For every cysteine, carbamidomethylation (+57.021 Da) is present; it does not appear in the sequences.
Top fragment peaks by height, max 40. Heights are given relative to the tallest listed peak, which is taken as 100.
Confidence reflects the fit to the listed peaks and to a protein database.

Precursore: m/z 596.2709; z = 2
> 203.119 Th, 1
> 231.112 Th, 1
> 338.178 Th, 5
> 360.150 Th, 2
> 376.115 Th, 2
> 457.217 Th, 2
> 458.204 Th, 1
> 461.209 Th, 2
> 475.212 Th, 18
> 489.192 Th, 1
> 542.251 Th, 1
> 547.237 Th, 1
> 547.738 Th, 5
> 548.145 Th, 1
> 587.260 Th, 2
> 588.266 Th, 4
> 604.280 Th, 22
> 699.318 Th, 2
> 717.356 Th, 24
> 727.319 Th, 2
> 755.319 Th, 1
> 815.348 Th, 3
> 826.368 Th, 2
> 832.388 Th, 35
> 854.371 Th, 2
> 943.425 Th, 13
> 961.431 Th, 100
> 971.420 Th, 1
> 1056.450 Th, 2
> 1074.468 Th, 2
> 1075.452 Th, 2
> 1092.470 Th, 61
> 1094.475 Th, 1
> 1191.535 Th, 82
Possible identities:
1. VMEDIEHYR - secure, 99%
Modified residues: none
Precursor error: -9.9 ppm
Bond coverage: 6 of 8
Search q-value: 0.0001
Protein: Septin-type G domain-containing protein (PDIGIT_LOCUS3122, A0A9W4U9E9)
Taxon: Periconia digitata
Interpreted peaks: 203.119 a2, 231.112 b2, 338.178 y2, 376.115 internal MED, 588.266 b5, 604.280 y4, 717.356 y5, 826.368 a7, 832.388 y6, 854.371 b7, 943.425 y7-H2O, 961.431 y7, 1074.468 y8-H2O, 1075.452 y8-NH3, 1092.470 y8, 1191.535 precursor

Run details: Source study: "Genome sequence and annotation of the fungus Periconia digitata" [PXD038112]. Sampled organism(s): Periconia digitata. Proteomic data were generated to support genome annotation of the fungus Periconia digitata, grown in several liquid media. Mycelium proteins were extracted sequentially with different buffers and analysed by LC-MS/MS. The sample: strain: Y3 (CNCM I-4278); material: mycelium. The protease here was trypsin. Instrument of acquisition: timsTOF Pro.